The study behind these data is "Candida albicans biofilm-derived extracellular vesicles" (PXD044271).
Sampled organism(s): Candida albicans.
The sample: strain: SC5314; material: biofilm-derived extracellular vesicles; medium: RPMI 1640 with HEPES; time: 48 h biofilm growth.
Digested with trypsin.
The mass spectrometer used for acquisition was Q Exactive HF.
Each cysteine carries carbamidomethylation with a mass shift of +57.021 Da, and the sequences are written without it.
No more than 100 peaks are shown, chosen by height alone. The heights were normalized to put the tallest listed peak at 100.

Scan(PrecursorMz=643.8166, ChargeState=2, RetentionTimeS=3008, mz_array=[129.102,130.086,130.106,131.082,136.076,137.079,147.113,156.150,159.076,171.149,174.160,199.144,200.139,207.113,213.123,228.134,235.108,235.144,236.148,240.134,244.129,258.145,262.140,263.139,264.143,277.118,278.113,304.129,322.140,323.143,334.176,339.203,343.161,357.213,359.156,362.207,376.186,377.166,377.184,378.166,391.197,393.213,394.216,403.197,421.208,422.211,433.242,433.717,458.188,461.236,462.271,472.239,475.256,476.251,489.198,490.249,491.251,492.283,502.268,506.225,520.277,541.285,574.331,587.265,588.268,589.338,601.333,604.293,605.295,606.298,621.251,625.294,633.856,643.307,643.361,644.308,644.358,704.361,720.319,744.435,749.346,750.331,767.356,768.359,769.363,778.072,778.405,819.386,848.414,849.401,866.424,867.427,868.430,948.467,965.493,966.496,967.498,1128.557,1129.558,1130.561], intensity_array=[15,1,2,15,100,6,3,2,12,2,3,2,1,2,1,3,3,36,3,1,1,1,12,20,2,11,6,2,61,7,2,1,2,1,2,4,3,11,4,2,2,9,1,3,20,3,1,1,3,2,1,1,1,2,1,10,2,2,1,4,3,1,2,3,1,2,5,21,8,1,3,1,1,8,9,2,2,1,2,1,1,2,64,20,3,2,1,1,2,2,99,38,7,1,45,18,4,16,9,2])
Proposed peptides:
1. SAYVVYNLDDK [0.99]
Modifications: none; Monoisotopic mass: 1285.6190 Da; Mass error: -0.3 ppm; Intensity explained: 91%; Source protein: Secreted aspartic protease 5 (SAP5, P43094); Position in protein: 389-399; Observed mass: 1285.619 Da; Order taken from the database: S1-A2
Fragment ions:
y(1)	147.113
y(2)	262.140
y(3)	377.166
y(4)	490.249
y(5)	604.293
y(6)	767.356
y(7)	866.424
y(7)(2+)	433.717
y(8)	965.493
y(9)	1128.557
b(2)	159.076
b(3)	322.140
b(4)	421.208
b(5)	520.277
y(1)-H2O	129.102
y(1)-NH3	130.086
y(2)-H2O	244.129
y(3)-H2O	359.156
y(4)-H2O	472.239
y(5)-NH3	587.265
y(6)-H2O	749.346
y(6)-NH3	750.331
y(7)-H2O	848.414
y(7)-NH3	849.401
y(8)-NH3	948.467
b(3)-H2O	304.129
b(4)-H2O	403.197
b(5)-H2O	502.268
a(2)	131.082
a(4)	393.213
a(5)	492.283
int. VV-CO	171.149
int. VV	199.144
int. NL-CO	200.139
int. AY-CO	207.113
int. NL	228.134
int. AY	235.108
int. YV-CO	235.144
int. YV	263.139
int. YN	278.113
int. AYV	334.176
int. NLD	343.161
int. YVV	362.207
int. VYN	377.184
int. YNL	391.197
int. AYVV	433.242
int. NLDD	458.188
int. VVYN	476.251
int. YNLD	506.225
Y immonium	136.076
y(1)-H2O+i	130.106
Y immonium+i	137.079
int. YV-CO+i	236.148
int. YV+i	264.143
b(3)+i	323.143
y(3)+i	378.166
a(4)+i	394.216
b(4)+i	422.211
y(4)+i	491.251
y(5)-NH3+i	588.268
y(5)+i	605.295
y(5)+2i	606.298
y(6)+i	768.359
y(6)+2i	769.363
y(7)+i	867.427
y(7)+2i	868.430
y(8)+i	966.496
y(8)+2i	967.498
y(9)+i	1129.558
y(9)+2i	1130.561